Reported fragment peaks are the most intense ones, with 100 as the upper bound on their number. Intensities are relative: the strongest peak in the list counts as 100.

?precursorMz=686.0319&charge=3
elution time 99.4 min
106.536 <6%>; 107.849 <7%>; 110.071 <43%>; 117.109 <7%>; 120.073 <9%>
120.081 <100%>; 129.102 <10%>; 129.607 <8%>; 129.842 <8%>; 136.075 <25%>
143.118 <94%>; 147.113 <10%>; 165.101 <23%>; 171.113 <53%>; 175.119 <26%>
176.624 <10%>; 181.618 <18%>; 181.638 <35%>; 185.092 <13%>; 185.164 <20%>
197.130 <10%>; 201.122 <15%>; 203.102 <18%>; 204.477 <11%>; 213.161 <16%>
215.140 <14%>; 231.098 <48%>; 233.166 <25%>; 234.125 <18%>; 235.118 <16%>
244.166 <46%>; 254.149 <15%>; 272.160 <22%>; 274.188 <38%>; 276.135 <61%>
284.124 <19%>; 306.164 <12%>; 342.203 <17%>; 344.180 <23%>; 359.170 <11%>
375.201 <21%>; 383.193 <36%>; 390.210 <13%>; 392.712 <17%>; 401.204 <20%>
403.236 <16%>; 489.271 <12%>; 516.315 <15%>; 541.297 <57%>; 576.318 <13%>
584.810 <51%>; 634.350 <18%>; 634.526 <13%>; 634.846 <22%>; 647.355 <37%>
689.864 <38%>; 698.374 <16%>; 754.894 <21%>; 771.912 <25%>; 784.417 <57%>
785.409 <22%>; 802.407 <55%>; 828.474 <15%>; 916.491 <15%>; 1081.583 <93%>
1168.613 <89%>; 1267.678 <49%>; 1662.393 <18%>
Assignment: VATEIFQVSPSLHMIEVR
Conf.: 0.99
Modified residues: none
Cleavages seen: 14 of 17
Precursor neutral mass: 2055.074 Da
Residues the ladder does not order: V1-A2, P10-L12
Ions assigned: 120.081 -> Imm-F; 143.118 -> a2; 1081.583 -> y9; 1168.613 -> y10; 276.135 -> internal-FQ; 784.417 -> y6; 541.297 -> y9 2+; 171.113 -> b2; 584.810 -> y10 2+; 1267.678 -> y11; 231.098 -> internal-TE; 244.166 -> a3; 110.071 -> Imm-H; 689.864 -> y12-NH3 2+; 274.188 -> y2; 647.355 -> y5; 383.193 -> b4-H2O; 175.119 -> y1; 771.912 -> y13 2+; 344.180 -> internal-TEI; 272.160 -> b3; 634.846 -> y11 2+ isotope; 375.201 -> internal-FQV; 401.204 -> b4; 634.350 -> y11 2+; 203.102 -> internal-TE-CO; 392.712 -> y6 2+; 342.203 -> internal-IEV; 403.236 -> y3; 698.374 -> y12 2+; 516.315 -> y4; 201.122 -> internal-SL; 254.149 -> b3-H2O; 185.092 -> internal-SP

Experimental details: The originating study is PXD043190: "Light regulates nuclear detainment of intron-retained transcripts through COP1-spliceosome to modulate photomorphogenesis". The origin of the sample is Arabidopsis thaliana. Sample conditions: genotype: DCS3 overexpression (HA tag); treatment: immunoprecipitation bait DCS3 (HA tag). Digestion protease: trypsin. Fragmentation by HCD; spectra measured on Orbitrap Fusion.